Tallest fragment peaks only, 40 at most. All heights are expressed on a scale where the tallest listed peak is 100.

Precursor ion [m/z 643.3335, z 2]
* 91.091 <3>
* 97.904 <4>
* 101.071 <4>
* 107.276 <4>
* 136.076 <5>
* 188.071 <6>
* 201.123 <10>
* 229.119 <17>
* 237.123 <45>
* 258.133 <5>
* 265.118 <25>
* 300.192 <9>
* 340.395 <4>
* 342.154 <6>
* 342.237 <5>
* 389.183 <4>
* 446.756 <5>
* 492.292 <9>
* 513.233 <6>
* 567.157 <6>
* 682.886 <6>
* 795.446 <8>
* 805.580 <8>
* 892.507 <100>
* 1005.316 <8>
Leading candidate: TYEPGFVGIRF, strong
Mods: none
Chemical formula: C62H88N14O16
Theoretical neutral mass: 1284.6503 Da
Bond coverage: 4 of 10
Protein: DNA-directed RNA polymerase II subunit RPB9 (POLR2I, P36954)
Species: Homo sapiens
Neutral mass: 1284.652 Da
Peaks accounted for:
mz,ion
892.51,y8
237.12,a2
265.12,b2
492.29,y4
795.45,y7
446.76,y8 2+
136.08,imm(Y)

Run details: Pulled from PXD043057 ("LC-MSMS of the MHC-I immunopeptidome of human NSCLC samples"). The biological material was derived from Homo sapiens. Experimental condition: material: lung tumor tissue; clinical group: non-small cell lung carcinoma; extract: MHC class I immunoprecipitation (W6/32), eluted peptides. There was no protease digestion in this experiment. Mass spectrometer: orbitrap.